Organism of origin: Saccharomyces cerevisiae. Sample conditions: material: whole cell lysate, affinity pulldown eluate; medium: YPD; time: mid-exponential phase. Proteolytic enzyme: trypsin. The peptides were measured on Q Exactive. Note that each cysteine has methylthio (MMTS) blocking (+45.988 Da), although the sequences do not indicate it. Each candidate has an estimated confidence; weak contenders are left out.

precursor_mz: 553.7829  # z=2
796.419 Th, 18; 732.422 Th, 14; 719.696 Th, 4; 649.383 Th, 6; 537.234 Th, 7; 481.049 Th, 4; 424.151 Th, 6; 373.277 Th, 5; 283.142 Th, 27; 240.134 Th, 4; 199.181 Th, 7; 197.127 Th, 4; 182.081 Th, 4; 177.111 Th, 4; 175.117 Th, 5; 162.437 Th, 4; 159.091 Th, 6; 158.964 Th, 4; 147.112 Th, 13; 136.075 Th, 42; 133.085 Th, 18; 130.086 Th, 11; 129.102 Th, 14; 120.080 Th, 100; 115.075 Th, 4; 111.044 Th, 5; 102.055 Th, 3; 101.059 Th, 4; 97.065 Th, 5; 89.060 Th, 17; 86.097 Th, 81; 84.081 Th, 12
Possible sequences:
- FYM[+15.9949]FELLK [95%]
PTMs: oxidation on M3 | Molecular formula: C55H79N9O13S | Calculated monoisotopic mass: 1105.5518 Da | Precursor error: -0.5 ppm | Matched intensity: 75% | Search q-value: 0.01 | Observed mass: 1105.551 Da | Residues the ladder does not order: F1-Y2, F4-E5
Peaks accounted for: {"immonium K-NH3": 84.08, "immonium L/I": 86.10, "immonium E": 102.06, "immonium F": 120.08, "y1-H2O": 129.10, "y1-NH3": 130.09, "immonium Y": 136.08, "y1": 147.11, "a2": 283.14, "y3": 373.28, "internal-M[+15.9949]FE": 424.15, "internal-M[+15.9949]FEL": 537.23, "y5": 649.38, "y6": 796.42}